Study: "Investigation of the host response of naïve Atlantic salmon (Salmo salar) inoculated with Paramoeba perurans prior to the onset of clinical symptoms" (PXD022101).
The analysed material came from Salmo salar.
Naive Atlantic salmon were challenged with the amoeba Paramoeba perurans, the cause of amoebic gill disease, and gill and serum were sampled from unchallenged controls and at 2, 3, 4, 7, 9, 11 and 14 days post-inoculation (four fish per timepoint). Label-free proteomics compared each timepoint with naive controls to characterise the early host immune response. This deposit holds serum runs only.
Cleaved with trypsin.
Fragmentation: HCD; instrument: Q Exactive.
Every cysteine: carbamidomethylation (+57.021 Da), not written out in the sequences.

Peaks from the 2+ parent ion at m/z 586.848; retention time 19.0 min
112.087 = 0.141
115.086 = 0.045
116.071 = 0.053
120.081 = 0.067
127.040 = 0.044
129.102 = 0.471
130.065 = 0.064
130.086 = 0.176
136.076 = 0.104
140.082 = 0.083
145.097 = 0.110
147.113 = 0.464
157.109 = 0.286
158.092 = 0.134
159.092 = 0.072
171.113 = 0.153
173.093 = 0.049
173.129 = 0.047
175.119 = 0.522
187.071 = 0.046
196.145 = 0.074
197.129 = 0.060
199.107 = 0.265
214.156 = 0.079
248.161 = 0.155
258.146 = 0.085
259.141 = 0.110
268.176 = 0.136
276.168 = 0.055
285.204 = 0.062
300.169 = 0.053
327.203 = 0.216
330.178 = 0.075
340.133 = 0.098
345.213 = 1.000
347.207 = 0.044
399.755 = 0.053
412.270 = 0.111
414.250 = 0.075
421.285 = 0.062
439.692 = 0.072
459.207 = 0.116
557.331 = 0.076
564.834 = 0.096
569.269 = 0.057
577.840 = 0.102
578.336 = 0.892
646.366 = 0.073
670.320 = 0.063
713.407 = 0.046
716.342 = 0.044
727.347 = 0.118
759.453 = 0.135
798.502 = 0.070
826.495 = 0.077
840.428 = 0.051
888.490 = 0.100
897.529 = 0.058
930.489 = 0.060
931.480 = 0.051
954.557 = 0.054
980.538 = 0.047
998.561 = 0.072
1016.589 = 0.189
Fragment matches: 175.119 [y1+ +R] | 276.168 [y2+ +T] | 347.207 [y3+ +A] | 646.366 [y5+ +WL] | 759.453 [y6+ +I] | 888.490 [y7+ +E] | 1016.589 [y8+ +K] | 285.204 [b2+ +RK] | 414.250 [b3+ +E] | 713.407 [b5+ +IW] | 826.495 [b6+ +L] | 897.529 [b7+ +A] | 998.561 [b8+ +T] | 157.109 [y1-H2O+] | 158.092 [y1-NH3+] | 259.141 [y2-NH3+] | 330.178 [y3-NH3+] | 268.176 [b2-NH3+] | 798.502 [a6+] | 577.840 [prec-H2O++] | 578.336 [prec-NH3++] | 112.087 [R-NH3 immonium] | 159.092 [W immonium]
Assignment: RKEIWLATR [almost certain]
PTMs: none; Molecular formula: C53H89N17O13; Explained intensity: 40%; Bond coverage: 8 of 8; Protein match: Cystein proteinase inhibitor protein salarin (salarin, Q70SU8); Measured neutral mass: 1171.681 Da